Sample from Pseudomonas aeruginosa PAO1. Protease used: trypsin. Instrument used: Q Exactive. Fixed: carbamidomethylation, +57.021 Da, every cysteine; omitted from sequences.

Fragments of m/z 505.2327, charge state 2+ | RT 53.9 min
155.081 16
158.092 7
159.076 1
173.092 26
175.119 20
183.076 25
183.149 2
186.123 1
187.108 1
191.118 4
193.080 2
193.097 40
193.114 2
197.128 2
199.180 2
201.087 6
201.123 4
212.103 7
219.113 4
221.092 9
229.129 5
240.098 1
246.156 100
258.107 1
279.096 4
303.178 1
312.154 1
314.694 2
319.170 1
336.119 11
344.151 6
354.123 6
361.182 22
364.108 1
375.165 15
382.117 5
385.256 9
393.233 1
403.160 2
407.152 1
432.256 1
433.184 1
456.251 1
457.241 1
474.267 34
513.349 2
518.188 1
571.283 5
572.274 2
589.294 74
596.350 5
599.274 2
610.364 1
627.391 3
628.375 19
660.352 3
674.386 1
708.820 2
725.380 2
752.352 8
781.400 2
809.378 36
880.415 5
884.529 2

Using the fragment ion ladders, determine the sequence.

The precursor at m/z 505.2327 with charge 2+ has a neutral mass of 1008.451 Da.

y series (read from the C-terminus; start 19.018, water plus a proton):
y1 175.119: +156.101 = R
y2 246.156: +71.037 = A
y3 361.182: +115.026 = D
y4 474.267: +113.085 = L/I
y5 589.294: +115.027 = D
y6 752.352: +163.058 = Y
y7 809.378: +57.026 = G
y8 880.415: +71.037 = A
Gap from the last y ion to MH+: 129.04 = E

b series | from N-terminus | start H+ (1.007):
b2 201.087: +200.080 = maybe A + E; order not shown
b3 258.107: +57.020 = G

For the matched peptide, EAGYDLDAR, the calculated mass is 1008.451 Da. Telling L from I takes more than these masses.

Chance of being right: 99%
Marked peaks:
m/z 175.12: y1
m/z 246.16: y2
m/z 361.18: y3
m/z 474.27: y4
m/z 589.29: y5
m/z 752.35: y6
m/z 809.38: y7
m/z 880.42: y8
m/z 201.09: b2
m/z 258.11: b3
m/z 158.09: y1-NH3
m/z 229.13: y2-NH3
m/z 456.25: y4-H2O
m/z 457.24: y4-NH3
m/z 571.28: y5-H2O
m/z 183.08: b2-H2O
m/z 240.10: b3-H2O
m/z 403.16: b4-H2O
m/z 518.19: b5-H2O
m/z 173.09: a2
m/z 193.10: internal GY-CO
m/z 221.09: internal GY
m/z 279.10: internal YD
m/z 336.12: internal GYD